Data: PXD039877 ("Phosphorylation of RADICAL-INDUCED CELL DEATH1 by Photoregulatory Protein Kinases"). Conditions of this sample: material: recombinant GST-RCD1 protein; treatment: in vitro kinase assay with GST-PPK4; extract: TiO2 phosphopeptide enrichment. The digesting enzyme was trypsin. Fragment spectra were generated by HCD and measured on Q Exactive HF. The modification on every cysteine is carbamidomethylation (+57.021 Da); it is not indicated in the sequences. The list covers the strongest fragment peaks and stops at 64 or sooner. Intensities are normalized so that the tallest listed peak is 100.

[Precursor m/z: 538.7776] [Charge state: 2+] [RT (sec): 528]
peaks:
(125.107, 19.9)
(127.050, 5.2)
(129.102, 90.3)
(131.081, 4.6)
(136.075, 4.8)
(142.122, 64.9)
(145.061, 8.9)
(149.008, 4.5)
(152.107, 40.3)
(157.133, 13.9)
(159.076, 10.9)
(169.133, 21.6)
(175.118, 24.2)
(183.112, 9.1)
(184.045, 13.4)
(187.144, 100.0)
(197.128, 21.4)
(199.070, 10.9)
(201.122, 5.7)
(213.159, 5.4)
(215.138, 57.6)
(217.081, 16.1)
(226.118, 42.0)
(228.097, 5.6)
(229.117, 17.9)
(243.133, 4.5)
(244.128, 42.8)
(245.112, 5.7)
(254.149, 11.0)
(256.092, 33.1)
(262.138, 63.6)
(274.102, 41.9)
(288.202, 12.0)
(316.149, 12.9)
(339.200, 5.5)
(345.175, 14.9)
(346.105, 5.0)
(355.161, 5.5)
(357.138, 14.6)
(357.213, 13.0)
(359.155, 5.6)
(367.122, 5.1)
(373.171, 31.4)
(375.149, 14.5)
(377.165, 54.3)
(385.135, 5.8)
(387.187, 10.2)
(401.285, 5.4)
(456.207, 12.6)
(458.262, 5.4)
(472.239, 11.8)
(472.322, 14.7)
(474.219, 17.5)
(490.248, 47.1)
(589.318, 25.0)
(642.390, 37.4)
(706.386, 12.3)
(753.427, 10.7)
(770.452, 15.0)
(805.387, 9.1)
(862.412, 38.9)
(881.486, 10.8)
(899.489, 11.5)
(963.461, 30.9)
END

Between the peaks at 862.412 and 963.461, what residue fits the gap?
The distance between the peaks is 101.049, which fits the residue mass of threonine (T), 101.048.

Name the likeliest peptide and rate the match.
LTGSEVLDKD
How sure: 99%

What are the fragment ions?
y2 = 262.138, y3 = 377.165, y4 = 490.248, y5 = 589.318, y7 = 805.387, y8 = 862.412, y9 = 963.461, b2 = 215.138, y2-H2O = 244.128, y2-NH3 = 245.112, y3-H2O = 359.155, y4-H2O = 472.239, b2-H2O = 197.128, b3-H2O = 254.149, a2 = 187.144, int(GSE-H2O) = 256.092, int(GSE) = 274.102, int(SEV) = 316.149, int(LDK) = 357.213, int(GSEV) = 373.171, int(TGSE) = 375.149

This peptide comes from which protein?
Inactive poly [ADP-ribose] polymerase RCD1 (RCD1, Q8RY59), residues 267 to 276 (shared; other genes: 4).

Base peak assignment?
m/z 187.144 is a2: the first 2 residues (LT), charge 1+, minus CO.